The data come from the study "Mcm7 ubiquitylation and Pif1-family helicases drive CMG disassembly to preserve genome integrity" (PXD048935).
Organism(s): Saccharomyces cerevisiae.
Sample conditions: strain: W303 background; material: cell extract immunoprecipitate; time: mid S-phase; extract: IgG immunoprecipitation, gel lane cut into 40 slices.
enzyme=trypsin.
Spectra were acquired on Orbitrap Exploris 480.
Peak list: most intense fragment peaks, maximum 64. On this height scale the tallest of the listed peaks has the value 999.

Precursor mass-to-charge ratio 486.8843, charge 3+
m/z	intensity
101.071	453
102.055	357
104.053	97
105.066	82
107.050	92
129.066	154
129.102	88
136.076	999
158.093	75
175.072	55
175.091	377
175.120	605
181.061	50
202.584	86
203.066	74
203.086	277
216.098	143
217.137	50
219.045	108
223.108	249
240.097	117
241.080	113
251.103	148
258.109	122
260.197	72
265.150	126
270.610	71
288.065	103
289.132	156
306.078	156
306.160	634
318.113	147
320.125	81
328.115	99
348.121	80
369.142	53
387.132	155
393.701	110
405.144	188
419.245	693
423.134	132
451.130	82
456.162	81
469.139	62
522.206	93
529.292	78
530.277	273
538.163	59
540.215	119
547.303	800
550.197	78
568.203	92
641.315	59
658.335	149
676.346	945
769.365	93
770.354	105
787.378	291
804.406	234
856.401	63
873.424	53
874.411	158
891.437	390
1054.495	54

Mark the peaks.
y1 +R at 175.120; y2 +M at 306.160; y3 +I at 419.245; y4 +Q at 547.303; y5 +E at 676.346; y6 +Q at 804.406; y7 +S at 891.437; y8 +Y at 1054.495; b2 +VC at 203.086; b3 +D at 318.113; b4 +S at 405.144; b5 +Y at 568.203; y1-NH3 at 158.093; y2-NH3 at 289.132; y4-H2O at 529.292; y4-NH3 at 530.277; y5-H2O at 658.335; y6-NH3 at 787.378; y6-H2O++ at 393.701; y7-H2O at 873.424; y7-NH3 at 874.411; b4-H2O at 387.132; b5-H2O at 550.197; a2 at 175.091; a5 at 540.215; int(DS-CO) at 175.072; int(DS) at 203.066; int(SQ) at 216.098; int(CD) at 219.045; int(SY-CO) at 223.108; int(QE-H2O) at 240.097; int(SY) at 251.103; int(QE) at 258.109; int(CDS-H2O) at 288.065; int(CDS) at 306.078; int(CDSY) at 469.139; Imm-Q at 101.071; Imm-E at 102.055; Imm-M at 104.053; Imm-Y at 136.076

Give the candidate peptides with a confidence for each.
1) VCDSYSQEQIMR, probability 99%

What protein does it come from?
Protein DIA2 (DIA2, Q08496), residues 44 to 55.